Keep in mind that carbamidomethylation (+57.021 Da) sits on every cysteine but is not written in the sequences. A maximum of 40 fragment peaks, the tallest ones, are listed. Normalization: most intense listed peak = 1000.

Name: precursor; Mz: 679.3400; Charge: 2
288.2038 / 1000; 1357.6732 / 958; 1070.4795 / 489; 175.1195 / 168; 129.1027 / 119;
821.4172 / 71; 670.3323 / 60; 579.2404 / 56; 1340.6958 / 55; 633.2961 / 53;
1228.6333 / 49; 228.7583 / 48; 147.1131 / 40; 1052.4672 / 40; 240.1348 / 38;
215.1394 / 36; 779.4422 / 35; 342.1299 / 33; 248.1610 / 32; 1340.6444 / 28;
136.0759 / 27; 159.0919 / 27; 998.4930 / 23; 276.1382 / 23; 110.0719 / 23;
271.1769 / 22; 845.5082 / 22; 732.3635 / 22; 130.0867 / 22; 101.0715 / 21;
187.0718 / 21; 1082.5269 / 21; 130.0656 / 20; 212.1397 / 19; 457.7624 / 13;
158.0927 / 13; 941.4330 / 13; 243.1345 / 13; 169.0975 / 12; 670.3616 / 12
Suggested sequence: EIAQDFKTDLR with a sodium ion in place of a proton (+21.982 Da) (unlocalised) (probable, 90%)
Measured neutral mass: 1356.665 Da
Fragment ions:
m/z 101.0715: imm(Q)
m/z 158.0927: y1-NH3+
m/z 175.1195: y1+
m/z 215.1394: a2+
m/z 243.1345: b2+
m/z 271.1769: y2-NH3+
m/z 288.2038: y2+
m/z 579.2404: b5+
m/z 670.3323: precursor-H2O++
m/z 779.4422: y6+
m/z 1052.4672: b9-H2O+
m/z 1070.4795: b9+
m/z 1228.6333: y10+
m/z 1357.6732: precursor+

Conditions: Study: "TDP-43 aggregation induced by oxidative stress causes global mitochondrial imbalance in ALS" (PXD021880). Species of origin: Mus musculus. The proteins had been digested by trypsin. Tandem mass spectra were obtained on Q Exactive HF. The software merged each recognised isotope cluster into one peak at charge 1.